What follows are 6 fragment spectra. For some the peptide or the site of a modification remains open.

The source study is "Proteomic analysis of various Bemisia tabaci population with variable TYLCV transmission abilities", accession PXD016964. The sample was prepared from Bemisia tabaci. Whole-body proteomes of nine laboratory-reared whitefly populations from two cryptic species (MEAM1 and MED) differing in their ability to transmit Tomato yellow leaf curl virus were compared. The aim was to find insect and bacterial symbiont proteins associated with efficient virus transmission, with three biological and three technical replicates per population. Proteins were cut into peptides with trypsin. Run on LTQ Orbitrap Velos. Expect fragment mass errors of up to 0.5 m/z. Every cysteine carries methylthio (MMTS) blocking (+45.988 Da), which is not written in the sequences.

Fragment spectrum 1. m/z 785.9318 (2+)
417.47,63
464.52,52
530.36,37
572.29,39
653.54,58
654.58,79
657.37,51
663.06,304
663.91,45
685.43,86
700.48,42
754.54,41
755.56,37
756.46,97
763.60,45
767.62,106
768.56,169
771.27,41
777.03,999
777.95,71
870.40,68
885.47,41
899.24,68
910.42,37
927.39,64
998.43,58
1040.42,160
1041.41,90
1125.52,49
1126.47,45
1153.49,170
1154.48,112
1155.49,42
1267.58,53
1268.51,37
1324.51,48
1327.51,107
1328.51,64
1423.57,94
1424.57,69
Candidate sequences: {"RGETQIANGLINGVK selected as M+1": "high, 90%"}
Formula: C66H116N22O22 | Bond coverage: 10 of 14 | Source protein: Trifunctional enzyme subunit alpha, mitochondrial (BEMITA_LOCUS118, A0AAI8Y632) | Protein's organism: Bemisia tabaci | Observed mass: 1569.849 Da (M+1 peak)
Interpreted peaks:
* 663.06 = b13^2+
* 1153.49 = b11
* 1040.42 = b10
* 1154.48 = b11 13C
* 756.46 = b7
* 1423.57 = b14
* 1041.41 = b10 13C
* 685.43 = b6
* 1424.57 = b14 13C
* 870.40 = b8
* 927.39 = b9
* 998.43 = y10
* 1267.58 = b12
* 657.37 = a6
* 1125.52 = a11
* 1324.51 = b13
* 700.48 = y7
* 885.47 = y9
* 572.29 = b5
* 530.36 = y5
* 910.42 = b9-17
* 1268.51 = b12 13C

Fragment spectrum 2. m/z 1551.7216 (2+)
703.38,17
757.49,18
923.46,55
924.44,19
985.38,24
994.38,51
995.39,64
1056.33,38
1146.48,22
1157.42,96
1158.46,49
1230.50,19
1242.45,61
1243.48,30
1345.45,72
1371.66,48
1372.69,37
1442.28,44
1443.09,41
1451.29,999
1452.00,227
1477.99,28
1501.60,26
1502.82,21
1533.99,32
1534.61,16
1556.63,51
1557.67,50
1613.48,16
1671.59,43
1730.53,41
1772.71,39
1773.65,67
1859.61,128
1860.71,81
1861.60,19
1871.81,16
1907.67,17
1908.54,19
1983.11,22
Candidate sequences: {"AEPPQCLSLAWSTDGQTLYAGYSDNVIR selected as M+1": "high, 90%"}
Formula: C135H205N35O45S2 | Bond coverage: 11 of 27 | Observed mass: 3101.429 Da (M+1 peak)
Interpreted peaks:
* 1451.29 = y26^2+
* 1859.61 = y17
* 1157.42 = y10
* 1860.71 = y17 13C
* 1242.45 = b11
* 923.46 = y8
* 1556.63 = y14
* 994.38 = y9
* 1557.67 = y14 13C
* 1158.46 = y10 13C
* 1371.66 = y12
* 1671.59 = y15
* 1730.53 = b16
* 1772.71 = y16
* 1056.33 = b10
* 1372.69 = y12 13C
* 1243.48 = b11 13C
* 985.38 = b9
* 924.44 = y8 13C

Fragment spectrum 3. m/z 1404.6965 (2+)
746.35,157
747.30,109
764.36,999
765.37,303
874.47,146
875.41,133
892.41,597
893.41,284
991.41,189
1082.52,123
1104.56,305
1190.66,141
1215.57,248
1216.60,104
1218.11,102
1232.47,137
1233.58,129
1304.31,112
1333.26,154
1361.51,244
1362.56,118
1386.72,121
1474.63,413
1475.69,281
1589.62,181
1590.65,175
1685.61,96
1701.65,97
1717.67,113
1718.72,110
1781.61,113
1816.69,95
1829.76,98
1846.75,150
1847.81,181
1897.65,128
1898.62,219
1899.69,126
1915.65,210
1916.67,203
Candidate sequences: {"ISNLSESTEEQDLEQLVKPFGQTSK selected as M+1": "high, 90%"}
Formula: C120H195N31O46 | Bond coverage: 12 of 24 | Source protein: Eukaryotic translation initiation factor 3 subunit G (BEMITA_LOCUS10083, A0A9P0F4C5) | Protein's organism: Bemisia tabaci | Observed mass: 2807.378 Da (M+1 peak)
Interpreted peaks:
* 764.36 = y7
* 892.41 = y8
* 1474.63 = y13
* 1104.56 = y10
* 765.37 = y7 13C
* 893.41 = y8 13C
* 1475.69 = y13 13C
* 1215.57 = y11-17
* 1361.51 = y12
* 1898.62 = b17-17
* 1915.65 = b17
* 1916.67 = b17 13C
* 991.41 = y9
* 1589.62 = y14
* 1847.81 = y16 13C
* 1590.65 = y14 13C
* 1333.26 = b12
* 1846.75 = y16
* 1190.66 = y21^2+
* 1232.47 = y11
* 1233.58 = y11 13C
* 1897.65 = b17-18
* 1899.69 = b17-17 13C
* 1082.52 = y19^2+
* 1362.56 = y12 13C
* 1717.67 = y15
* 1718.72 = y15 13C
* 1216.60 = y11-17 13C
* 1829.76 = y16-17
* 1685.61 = b15-18
* 1816.69 = b16

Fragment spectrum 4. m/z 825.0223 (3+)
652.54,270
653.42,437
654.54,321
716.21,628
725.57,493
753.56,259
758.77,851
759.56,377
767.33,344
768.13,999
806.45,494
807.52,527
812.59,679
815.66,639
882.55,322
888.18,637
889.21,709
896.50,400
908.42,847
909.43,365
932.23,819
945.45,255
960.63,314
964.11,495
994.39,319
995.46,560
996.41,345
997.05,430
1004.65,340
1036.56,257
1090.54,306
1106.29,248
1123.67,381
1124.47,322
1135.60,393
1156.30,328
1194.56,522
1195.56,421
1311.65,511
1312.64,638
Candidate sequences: {"TTDAGVYSCIVCEEPLFSSETK selected as M+2": "low, 60%", "something else": "low, 40%"}
Observed mass: 2472.045 Da (M+2 peak)
Interpreted peaks:
* 908.42 = y8
* 964.11 = y16^2+
* 653.42 = b12^2+
* 909.43 = y8 13C
* 1004.65 = b18^2+
* 882.55 = y15^2+

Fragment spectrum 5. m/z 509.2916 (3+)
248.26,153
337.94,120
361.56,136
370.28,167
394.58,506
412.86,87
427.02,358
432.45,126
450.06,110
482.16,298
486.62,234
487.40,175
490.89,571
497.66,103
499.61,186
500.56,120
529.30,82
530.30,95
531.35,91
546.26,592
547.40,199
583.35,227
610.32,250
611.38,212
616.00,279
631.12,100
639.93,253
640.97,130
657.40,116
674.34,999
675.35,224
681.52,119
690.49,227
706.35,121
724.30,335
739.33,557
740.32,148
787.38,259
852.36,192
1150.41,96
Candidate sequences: {"KPN(deam)GIVEIQNAITK": "high, 90%"}
Formula: C67H116N18O22 | Bond coverage: 6 of 13 | Source protein: Glutamine synthetase (BEMITA_LOCUS6717, A0A7S5HG41) | Protein's organism: Bemisia tabaci | Observed mass: 1524.853 Da
Interpreted peaks:
* 674.34 = y6
* 546.26 = y5
* 490.89 = b9^2+
* 739.33 = b7
* 394.58 = y7^2+
* 427.02 = b8^2+
* 787.38 = y7
* 639.93 = b12^2+
* 610.32 = b6
* 690.49 = b13^2+ or y13-18^2+
* 583.35 = b11^2+
* 675.35 = y6 13C
* 547.40 = y5 13C
* 852.36 = b8
* 370.28 = b7^2+
* 740.32 = b7 13C
* 337.94 = y6^2+
* 681.52 = b13-18^2+
* 657.40 = y6-17
* 529.30 = y5-17

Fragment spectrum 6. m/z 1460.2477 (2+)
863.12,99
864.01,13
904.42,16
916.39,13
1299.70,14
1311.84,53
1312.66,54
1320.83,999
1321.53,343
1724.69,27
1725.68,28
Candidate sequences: {"YDPSIGIYGLDFFTVLGRPGFNVSQR selected as M+1": "low, 60%", "something else": "low, 40%"}
Observed mass: 2918.481 Da (M+1 peak)
Interpreted peaks:
* 1320.83 = y24^2+
* 863.12 = y15^2+
* 1312.66 = y12-17
* 1725.68 = y15 13C
* 1724.69 = y15
* 904.42 = y8